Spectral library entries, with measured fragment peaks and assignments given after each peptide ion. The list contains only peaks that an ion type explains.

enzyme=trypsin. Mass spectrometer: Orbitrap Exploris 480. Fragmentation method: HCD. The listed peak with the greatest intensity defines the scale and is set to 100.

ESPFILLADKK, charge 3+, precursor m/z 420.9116
120.080 60 immonium F
129.101 100 y1-H2O
129.594 10 y2-NH3^2
130.085 13 y1-NH3
138.106 12 y2^2
147.112 27 y1
189.086 35 a2
199.070 42 b2-H2O
217.079 10 b2
231.138 8 y4^2
257.196 11 y2-H2O
275.206 72 y2
287.680 10 y5^2
296.123 30 b3-H2O
298.211 4 int. LLA
300.154 7 int. LAD
315.165 10 int. ADK
332.157 6 int. SPF
340.258 3 int. ILL
344.222 6 y6^2
348.884 32 y9^3
358.210 77 int. PFI
372.220 4 y3-H2O
374.242 6 int. FIL
390.231 25 y3
400.762 4 y7^2
413.236 6 int. LLAD
428.246 5 int. LADK
433.205 7 a4
443.191 14 b4-H2O
461.200 6 b4
461.269 85 y4
471.293 36 int. PFIL
474.298 7 y8^2
522.820 15 y9^2
556.265 5 b5-H2O
574.356 61 y5
687.436 67 y6
800.517 37 y7
947.588 22 y8
Probability correct: 0.99

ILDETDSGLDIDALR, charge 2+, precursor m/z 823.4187
175.118 40 y1
199.179 100 a2
227.174 43 b2
286.139 7 int. GLD
288.201 8 y2
300.153 12 int. IDA
328.112 12 int. DET-H2O
342.200 34 b3
346.119 11 int. DET
358.158 11 int. LDE
359.237 33 y3
459.207 8 int. LDET
471.239 7 b4
474.268 16 y4
587.349 40 y5
702.373 34 y6
872.478 44 y8
959.509 64 y9
1074.534 64 y10
1175.581 65 y11
1286.612 11 y12-H2O
1304.620 29 y12
1419.652 95 y13
1532.731 13 y14
Probability correct: 0.99